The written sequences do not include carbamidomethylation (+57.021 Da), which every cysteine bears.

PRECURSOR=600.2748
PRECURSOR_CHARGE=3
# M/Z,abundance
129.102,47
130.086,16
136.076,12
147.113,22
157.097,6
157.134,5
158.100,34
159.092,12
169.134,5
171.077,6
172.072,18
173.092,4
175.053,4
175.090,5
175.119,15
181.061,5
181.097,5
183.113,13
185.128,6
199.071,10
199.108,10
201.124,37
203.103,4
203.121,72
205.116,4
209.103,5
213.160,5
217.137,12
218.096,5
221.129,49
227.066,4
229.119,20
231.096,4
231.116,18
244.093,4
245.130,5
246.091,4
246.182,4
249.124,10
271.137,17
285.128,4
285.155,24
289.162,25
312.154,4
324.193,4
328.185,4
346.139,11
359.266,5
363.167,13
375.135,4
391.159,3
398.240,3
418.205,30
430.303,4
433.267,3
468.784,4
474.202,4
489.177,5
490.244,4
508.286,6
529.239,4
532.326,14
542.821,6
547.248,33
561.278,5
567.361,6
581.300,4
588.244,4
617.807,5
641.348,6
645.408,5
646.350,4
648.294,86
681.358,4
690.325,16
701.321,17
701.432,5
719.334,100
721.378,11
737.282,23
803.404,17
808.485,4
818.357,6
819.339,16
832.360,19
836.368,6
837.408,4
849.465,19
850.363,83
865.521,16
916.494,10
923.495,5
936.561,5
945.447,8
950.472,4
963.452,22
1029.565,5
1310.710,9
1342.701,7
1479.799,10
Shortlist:
1) TFNMQDVLMATEENR | almost certain
Theoretical neutral mass: 1797.8026 Da; Intensity explained: 47%; Measured neutral mass: 1797.803 Da; Stretches of unproven order: T1-F2, M4-V7
Peak identities: 173.092 AT internal, 175.119 y1, 203.103 TE-CO internal, 213.160 VL internal, 217.137 LM-CO internal, 218.096 NM-CO internal, 221.129 a2, 231.096 TE internal, 231.116 b2-H2O, 244.093 QD internal, 245.130 LM internal, 246.091 NM internal, 249.124 b2, 289.162 y2, 328.185 DVL internal, 346.139 b3-NH3, 363.167 b3, 375.135 MQD internal, 418.205 y3, 474.202 MQDV internal, 489.177 NMQD internal, 529.239 y4-H2O, 547.248 y4, 648.294 y5, 701.321 y6-H2O, 719.334 y6, 818.357 b7-H2O, 819.339 b7-NH3, 832.360 y7-H2O, 836.368 b7, 850.363 y7, 945.447 y8-H2O, 963.452 y8

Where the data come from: The sample was obtained from Nematostella vectensis. Protein digestion was performed with trypsin. Instrument for these spectra: Q Exactive. Charge deconvolution was applied to those fragments whose charge was readable.